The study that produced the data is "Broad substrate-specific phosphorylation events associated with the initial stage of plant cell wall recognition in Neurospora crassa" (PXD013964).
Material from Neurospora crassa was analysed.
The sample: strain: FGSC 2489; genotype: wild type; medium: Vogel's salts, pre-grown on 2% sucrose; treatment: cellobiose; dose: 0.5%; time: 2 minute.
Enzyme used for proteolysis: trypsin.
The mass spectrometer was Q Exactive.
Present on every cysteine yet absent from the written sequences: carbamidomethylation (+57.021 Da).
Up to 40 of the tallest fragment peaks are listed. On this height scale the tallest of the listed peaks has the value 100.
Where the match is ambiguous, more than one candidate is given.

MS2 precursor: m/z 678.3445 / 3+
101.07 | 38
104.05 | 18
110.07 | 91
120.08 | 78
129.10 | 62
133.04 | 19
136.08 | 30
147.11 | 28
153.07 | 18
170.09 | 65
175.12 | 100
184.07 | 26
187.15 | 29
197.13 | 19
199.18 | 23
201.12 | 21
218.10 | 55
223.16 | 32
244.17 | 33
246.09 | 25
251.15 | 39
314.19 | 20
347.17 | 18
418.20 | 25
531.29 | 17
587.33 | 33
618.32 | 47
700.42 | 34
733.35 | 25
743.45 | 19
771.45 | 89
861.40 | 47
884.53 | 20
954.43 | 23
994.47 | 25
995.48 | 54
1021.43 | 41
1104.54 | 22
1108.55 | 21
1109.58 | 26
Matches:
- FRPSVIALQCGADSLAGDR: 0.99
Modified residues: only the fixed ones | Precursor mass error: -2.1 ppm | Matched intensity: 45% | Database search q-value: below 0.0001 | Order not shown by the fragments: F1-V5, G11-A12, G17-D18
Peak assignments: {"y1": 175.12, "y3": 347.17, "y4": 418.20, "y5": 531.29, "y6": 618.32, "y7": 733.35, "y9": 861.40, "y10": 1021.43, "b5": 587.33, "b6": 700.42, "b7": 771.45, "b8": 884.53, "a7": 743.45, "Imm-Q": 101.07, "Imm-F": 120.08, "Imm-C(cam)": 133.04}